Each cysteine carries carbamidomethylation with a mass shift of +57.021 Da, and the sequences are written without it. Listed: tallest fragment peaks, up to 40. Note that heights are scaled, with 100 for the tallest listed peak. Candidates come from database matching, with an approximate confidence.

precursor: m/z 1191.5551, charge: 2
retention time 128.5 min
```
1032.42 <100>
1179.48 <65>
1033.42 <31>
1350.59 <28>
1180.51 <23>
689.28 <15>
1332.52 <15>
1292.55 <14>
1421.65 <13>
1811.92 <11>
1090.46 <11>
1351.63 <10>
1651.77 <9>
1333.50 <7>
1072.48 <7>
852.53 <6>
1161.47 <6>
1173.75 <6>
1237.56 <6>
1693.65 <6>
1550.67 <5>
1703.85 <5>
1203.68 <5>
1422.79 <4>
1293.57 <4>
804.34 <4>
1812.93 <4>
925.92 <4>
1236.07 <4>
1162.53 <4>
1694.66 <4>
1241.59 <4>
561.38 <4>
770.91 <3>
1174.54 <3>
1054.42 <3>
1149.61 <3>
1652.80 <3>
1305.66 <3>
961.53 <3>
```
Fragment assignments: 561.38 -> y(5), 689.28 -> y(7) +GA, 1032.42 -> y(10) +PMD, 1179.48 -> y(11) +F, 1292.55 -> y(12) +I, 1421.65 -> y(13) +E, 1651.77 -> y(15) +TE, 1811.92 -> y(16) +C, 961.53 -> b(9), 1090.46 -> b(10) +E, 1203.68 -> b(11) +I, 1350.59 -> b(12) +F, 1693.65 -> b(15) +PMD, 1161.47 -> y(11)-H2O, 1072.48 -> b(10)-H2O, 1332.52 -> b(12)-H2O, 1033.42 -> y(10) isotope, 1180.51 -> y(11) isotope, 1293.57 -> y(12) isotope, 1333.50 -> b(12)-H2O isotope, 1351.63 -> b(12) isotope, 1422.79 -> y(13) isotope, 1652.80 -> y(15) isotope, 1694.66 -> b(15) isotope, 1812.93 -> y(16) isotope
Interpretation: LGSEALCTEEIFPMDGAGTDLR (confidence 0.90)
Monoisotopic mass: 2381.0879 Da
Mass error: +3.2 ppm
Cleavages seen: 8 of 21
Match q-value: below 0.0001

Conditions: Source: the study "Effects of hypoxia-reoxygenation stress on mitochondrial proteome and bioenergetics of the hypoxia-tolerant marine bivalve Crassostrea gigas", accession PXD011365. Species of origin: Magallana gigas. Recorded for this sample: material: gill mitochondria; extract: phosphoprotein-enriched mitochondrial proteins. Proteins were digested with trypsin. The data were collected using CID fragmentation. MS2 resolution: low (0.5 m/z tolerance).